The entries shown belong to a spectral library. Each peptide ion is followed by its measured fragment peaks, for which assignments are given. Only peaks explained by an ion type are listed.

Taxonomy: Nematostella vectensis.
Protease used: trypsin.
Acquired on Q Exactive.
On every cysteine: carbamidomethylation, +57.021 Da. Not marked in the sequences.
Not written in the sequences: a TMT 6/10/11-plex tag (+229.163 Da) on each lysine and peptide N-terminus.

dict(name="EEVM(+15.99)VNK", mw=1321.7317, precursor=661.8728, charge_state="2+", mz_values=np.array([230.169, 331.216, 376.274, 460.258, 488.254, 490.317, 559.327, 587.322, 589.384, 670.357, 672.421, 769.426, 771.489, 883.468, 900.533]), intensity_values=np.array([999, 179, 253, 155, 639, 330, 660, 373, 200, 260, 398, 170, 237, 107, 185]), label=["whole tag", "a1+", "y1+", "a2+", "b2+", "y2+", "a3+", "b3+", "y3+", "b4-CH4SO+", "y4-CH4SO+", "b5-CH4SO+", "y5-CH4SO+", "b6-CH4SO+", "y6-CH4SO+"])
Estimated confidence: 99%

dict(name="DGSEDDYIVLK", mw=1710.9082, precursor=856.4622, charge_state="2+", mz_values=np.array([102.055, 136.075, 230.169, 376.274, 402.217, 489.250, 489.358, 588.426, 618.291, 701.510, 733.314, 847.447, 848.346, 864.572, 979.599, 1011.401, 1124.494, 1223.553, 1336.636]), intensity_values=np.array([145, 188, 999, 528, 55, 77, 252, 177, 76, 80, 207, 151, 343, 212, 64, 198, 320, 168, 68]), label=["imm(E)", "imm(Y)", "whole tag", "y1+", "b2+", "b3+", "y2+", "y3+", "b4+", "y4+", "b5+", "precursor-H2O++", "b6+", "y5+", "y6+", "b7+", "b8+", "b9+", "b10+"])
Estimated confidence: 99%